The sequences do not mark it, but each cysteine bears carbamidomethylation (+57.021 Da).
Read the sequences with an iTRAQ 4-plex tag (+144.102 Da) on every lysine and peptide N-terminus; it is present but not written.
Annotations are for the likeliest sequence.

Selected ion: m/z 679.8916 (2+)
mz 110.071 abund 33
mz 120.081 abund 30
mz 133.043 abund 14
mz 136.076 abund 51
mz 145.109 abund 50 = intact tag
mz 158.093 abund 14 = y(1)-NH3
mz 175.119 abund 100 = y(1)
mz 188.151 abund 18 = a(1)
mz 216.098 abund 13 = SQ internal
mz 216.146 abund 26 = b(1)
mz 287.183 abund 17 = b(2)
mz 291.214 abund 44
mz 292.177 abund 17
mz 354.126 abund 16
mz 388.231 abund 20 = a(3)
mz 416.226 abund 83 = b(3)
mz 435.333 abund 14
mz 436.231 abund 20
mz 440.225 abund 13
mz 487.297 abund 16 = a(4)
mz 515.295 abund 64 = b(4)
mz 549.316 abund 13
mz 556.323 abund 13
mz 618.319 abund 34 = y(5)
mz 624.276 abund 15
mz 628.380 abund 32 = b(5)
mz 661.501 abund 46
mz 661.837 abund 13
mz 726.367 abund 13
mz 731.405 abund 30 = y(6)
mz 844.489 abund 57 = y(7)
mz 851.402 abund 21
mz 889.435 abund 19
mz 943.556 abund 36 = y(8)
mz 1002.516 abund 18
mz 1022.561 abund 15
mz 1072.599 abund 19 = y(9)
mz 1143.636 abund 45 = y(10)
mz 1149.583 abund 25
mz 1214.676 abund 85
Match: AAEVLISQLDR
ID confidence: 99%
PTMs: only the fixed ones
Molecular formula: C56[13C]3H103N16[15N]O19
Calculated monoisotopic mass: 1357.7687 Da
Error: -0.0 ppm
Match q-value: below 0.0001
Species: Mus musculus

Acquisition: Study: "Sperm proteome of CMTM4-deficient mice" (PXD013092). The specimen is from Mus musculus. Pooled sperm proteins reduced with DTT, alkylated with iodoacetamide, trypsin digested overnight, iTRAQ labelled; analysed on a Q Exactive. The sample: material: sperm; itraq mix: Cmtm4 knockout and wild type. The sample was digested using trypsin. The instrument in this experiment was Q Exactive.